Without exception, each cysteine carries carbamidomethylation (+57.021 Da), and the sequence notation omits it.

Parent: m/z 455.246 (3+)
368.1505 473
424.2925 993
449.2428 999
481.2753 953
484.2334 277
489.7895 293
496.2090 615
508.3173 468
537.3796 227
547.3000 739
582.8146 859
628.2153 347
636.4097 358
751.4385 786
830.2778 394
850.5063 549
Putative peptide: QAADQVDKFLTK (99%)
Modified residues: none
Elemental formula: C60H98N16O20
Calculated mass: 1362.7143 Da
Observed mass: 1362.716 Da
Labelled peaks: 508.3173 (y(4)), 636.4097 (y(5)), 751.4385 (y(6)), 850.5063 (y(7)), 489.7895 (y(8)^2), 547.3000 (y(9)^2), 582.8146 (y(10)^2), 481.2753 (y(8)-17^2), 449.2428 (precursor-18^3)

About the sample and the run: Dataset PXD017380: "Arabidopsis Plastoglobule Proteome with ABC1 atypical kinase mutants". The sample is from Arabidopsis thaliana. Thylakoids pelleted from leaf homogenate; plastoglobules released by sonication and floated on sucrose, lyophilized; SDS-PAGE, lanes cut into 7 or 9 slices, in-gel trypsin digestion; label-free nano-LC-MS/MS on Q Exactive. Sample conditions: strain: Col-0; time: 2.5 weeks growth; medium: soil, 16 hour photoperiod. Digested with trypsin. Data were collected on Q Exactive.